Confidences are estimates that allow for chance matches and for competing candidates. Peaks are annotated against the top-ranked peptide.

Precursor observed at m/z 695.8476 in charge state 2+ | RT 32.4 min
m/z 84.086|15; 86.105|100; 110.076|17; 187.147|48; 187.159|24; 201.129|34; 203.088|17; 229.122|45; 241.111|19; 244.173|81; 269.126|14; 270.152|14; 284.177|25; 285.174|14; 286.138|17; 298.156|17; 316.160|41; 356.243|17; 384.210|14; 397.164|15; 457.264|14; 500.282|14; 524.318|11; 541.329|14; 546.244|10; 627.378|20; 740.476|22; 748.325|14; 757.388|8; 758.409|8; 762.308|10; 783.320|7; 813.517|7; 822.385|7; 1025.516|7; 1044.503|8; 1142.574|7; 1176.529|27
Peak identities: y2 = 284.177, y4 = 546.244, y6 = 748.325, a2 = 187.147
Putative peptide: TLSDLIAMMMHK
Assignment confidence: fairly high
PTMs: none; Molecular formula: C59H103N15O17S3; Calculated mass: 1389.6818 Da; Precursor mass error: -0.9 ppm; Explained intensity: 12%; Species: Helicobacter pylori; Measured neutral mass: 1389.681 Da

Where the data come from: Conditions of this sample: organism: Helicobacter pylori. Proteins were subjected to digestion with trypsin.